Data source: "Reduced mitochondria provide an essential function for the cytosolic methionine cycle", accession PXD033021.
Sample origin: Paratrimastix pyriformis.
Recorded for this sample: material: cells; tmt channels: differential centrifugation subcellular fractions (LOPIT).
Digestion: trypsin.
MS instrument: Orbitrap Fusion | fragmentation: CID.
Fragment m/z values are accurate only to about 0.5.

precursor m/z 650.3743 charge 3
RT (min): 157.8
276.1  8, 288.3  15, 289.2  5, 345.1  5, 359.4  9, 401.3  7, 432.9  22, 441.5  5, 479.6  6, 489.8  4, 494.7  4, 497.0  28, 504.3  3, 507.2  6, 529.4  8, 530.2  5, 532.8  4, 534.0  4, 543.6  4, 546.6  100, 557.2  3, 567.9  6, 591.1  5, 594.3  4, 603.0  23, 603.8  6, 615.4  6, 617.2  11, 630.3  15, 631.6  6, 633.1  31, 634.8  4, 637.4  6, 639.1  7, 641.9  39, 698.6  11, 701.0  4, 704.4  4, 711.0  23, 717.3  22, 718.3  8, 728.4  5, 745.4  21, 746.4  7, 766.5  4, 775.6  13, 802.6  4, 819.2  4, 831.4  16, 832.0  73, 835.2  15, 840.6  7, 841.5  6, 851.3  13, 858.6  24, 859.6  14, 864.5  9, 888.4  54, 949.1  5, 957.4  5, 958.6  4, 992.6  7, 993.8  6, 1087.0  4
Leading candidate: [+229.1629]-YNPLFQVLDTQLIR
Estimated probability: 99%
Mods: a TMT 6/10/11-plex tag on the N-terminus
Elemental formula: C88[13C]4H146N21[15N]O24
Mass error: +1.3 ppm
Matched intensity: 56%
Cleavages seen: 10 of 13
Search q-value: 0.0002
Protein match: Phosphatidylserine decarboxylase (PAPYR_5394, A0ABQ8UI01)
Residues: 1277-1290
Protein's organism: Paratrimastix pyriformis
Residues whose order the peaks leave open: Y1-N2, P3-L4, D9-T10
Explained peaks: y2 288.3, b4^2+ 359.4, y3 401.3, b5^2+ 432.9, y8^2+ 479.6, b6^2+ 497.0, b2 507.2, y4 529.4, y9^2+ 543.6, b7^2+ 546.6, b8^2+ 603.0, y10^2+ 617.2, b10^2+ 711.0, b4 717.3, b4 iso1 718.3, y6-NH3 728.4, y6 745.4, y6 iso1 746.4, b12^2+ 831.4, y7 858.6, y7 iso1 859.6, b5 864.5, b13^2+ 888.4, b6 992.6, b6 iso1 993.8